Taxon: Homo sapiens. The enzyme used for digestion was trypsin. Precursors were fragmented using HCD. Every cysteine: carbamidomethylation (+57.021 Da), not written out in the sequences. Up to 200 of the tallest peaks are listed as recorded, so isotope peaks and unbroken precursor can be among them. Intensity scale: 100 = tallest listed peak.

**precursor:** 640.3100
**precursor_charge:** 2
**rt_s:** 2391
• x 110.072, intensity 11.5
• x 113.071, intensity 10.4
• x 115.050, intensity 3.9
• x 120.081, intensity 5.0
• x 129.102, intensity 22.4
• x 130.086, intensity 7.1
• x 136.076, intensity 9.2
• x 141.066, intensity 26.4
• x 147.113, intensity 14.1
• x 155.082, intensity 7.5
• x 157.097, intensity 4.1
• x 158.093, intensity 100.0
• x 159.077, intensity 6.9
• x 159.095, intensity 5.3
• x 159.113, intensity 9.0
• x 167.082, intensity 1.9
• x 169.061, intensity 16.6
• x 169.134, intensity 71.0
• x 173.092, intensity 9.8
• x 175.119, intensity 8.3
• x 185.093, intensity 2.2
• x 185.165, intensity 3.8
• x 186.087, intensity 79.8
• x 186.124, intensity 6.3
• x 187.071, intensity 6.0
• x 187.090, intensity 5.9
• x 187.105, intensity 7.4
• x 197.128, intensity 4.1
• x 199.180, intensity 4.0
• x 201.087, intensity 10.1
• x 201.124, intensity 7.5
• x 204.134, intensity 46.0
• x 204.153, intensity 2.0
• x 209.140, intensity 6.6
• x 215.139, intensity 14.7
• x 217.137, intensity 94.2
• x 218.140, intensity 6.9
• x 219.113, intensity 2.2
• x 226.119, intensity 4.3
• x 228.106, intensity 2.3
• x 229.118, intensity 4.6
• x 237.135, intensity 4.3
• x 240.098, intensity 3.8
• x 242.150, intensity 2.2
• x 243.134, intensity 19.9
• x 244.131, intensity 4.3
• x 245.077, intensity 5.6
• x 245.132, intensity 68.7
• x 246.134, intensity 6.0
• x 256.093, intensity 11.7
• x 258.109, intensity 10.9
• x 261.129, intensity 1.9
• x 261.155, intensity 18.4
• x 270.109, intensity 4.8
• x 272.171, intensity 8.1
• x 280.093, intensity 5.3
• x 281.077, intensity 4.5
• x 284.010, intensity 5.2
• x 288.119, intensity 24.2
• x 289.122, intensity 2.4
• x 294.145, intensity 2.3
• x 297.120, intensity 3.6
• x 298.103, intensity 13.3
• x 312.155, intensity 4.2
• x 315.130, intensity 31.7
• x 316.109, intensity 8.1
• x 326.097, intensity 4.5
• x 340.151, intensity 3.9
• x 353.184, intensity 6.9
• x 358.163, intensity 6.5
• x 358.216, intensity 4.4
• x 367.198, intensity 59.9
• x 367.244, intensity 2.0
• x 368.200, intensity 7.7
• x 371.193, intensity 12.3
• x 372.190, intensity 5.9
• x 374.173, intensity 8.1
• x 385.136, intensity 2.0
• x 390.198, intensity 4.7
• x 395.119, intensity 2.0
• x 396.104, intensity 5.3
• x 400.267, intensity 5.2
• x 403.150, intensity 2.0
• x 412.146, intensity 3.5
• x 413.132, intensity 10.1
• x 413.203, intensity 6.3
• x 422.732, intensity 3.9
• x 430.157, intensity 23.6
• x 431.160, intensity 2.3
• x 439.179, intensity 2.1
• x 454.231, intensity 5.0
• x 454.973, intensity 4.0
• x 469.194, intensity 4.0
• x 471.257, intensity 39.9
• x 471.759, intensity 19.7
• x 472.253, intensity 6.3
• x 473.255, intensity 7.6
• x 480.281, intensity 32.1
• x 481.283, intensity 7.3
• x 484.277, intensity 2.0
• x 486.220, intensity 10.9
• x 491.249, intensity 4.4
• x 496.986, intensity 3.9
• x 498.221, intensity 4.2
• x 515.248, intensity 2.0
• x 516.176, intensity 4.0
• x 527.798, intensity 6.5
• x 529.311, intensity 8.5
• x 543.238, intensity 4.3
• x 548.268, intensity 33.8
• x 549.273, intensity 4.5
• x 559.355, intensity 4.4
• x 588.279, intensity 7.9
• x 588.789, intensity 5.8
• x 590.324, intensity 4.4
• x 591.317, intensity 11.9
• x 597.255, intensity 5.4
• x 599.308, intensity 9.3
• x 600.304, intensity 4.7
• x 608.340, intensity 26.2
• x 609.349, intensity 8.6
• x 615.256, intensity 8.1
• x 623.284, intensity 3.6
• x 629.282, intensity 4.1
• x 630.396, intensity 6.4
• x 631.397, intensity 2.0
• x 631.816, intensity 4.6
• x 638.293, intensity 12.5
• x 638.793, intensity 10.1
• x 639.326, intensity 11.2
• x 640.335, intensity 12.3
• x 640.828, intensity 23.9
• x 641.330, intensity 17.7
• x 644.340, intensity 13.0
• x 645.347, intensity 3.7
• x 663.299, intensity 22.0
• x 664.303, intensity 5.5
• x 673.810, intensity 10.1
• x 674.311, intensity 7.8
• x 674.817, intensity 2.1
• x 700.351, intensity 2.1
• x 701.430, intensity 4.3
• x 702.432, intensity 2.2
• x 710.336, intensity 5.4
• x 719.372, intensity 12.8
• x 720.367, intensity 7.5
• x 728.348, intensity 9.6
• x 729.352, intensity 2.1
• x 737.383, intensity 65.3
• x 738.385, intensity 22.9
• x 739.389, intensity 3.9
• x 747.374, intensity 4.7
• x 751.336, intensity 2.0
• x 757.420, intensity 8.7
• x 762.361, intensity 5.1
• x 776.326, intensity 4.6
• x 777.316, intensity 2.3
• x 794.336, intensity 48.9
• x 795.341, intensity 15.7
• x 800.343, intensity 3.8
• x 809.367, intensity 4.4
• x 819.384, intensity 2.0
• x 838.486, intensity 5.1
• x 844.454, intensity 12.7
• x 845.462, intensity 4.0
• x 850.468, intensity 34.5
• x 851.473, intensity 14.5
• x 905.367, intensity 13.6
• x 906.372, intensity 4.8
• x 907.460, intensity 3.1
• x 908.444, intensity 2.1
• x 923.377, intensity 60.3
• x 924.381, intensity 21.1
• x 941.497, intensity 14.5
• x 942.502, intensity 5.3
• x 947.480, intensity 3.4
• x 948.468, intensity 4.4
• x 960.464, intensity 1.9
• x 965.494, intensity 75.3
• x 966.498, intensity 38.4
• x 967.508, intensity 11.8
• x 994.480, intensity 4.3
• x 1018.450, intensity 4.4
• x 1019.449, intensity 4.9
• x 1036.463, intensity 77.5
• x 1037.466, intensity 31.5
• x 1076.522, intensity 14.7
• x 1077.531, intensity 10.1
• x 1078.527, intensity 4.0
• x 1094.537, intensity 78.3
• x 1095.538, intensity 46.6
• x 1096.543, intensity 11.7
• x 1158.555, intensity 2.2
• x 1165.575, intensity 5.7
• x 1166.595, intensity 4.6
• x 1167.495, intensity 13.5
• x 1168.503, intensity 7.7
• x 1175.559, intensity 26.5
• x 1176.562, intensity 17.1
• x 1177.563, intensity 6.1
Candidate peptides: {"NAEDIEQLYGK": "99%"}
PTMs: none; Molecular formula: C55H86N14O21; Share of listed intensity explained: 45%; Neutral mass: 1278.605 Da; Residues the ladder does not order: none
Marked peaks: 129.102 [y1-H2O], 130.086 [y1-NH3], 136.076 [Y immonium], 147.113 [y1], 158.093 [a2], 159.095 [a2 13C], 169.061 [b2-NH3], 173.092 [internal AE-CO], 186.087 [b2], 186.124 [y2-H2O], 187.090 [b2 13C], 187.105 [y2-NH3], 201.087 [internal AE], 201.124 [internal DI-CO], 204.134 [y2], 215.139 [internal IE-CO], 229.118 [internal DI], 240.098 [internal EQ-H2O], 242.150 [internal QL], 243.134 [internal IE], 245.077 [internal ED], 258.109 [internal EQ], 297.120 [b3-H2O], 298.103 [b3-NH3], 315.130 [b3], 340.151 [internal EDI-H2O], 353.184 [internal IEQ-H2O], 358.163 [internal EDI], 367.198 [y3], 368.200 [y3 13C], 371.193 [internal IEQ], 412.146 [b4-H2O], 413.132 [b4-NH3], 430.157 [b4], 431.160 [b4 13C], 480.281 [y4], 481.283 [y4 13C], 484.277 [internal IEQL], 486.220 [internal DIEQ], 515.248 [a5], 543.238 [b5], 591.317 [y5-NH3], 608.340 [y5], 609.349 [y5 13C], 719.372 [y6-H2O], 737.383 [y6], 738.385 [y6 13C], 739.389 [y6 13C2], 800.343 [b7], 850.468 [y7], 851.473 [y7 13C], 947.480 [y8-H2O], 948.468 [y8-NH3], 965.494 [y8], 966.498 [y8 13C], 967.508 [y8 13C2], 1076.522 [y9-H2O], 1077.531 [y9-H2O 13C], 1078.527 [y9-H2O 13C2], 1094.537 [y9], 1095.538 [y9 13C], 1096.543 [y9 13C2], 1165.575 [y10]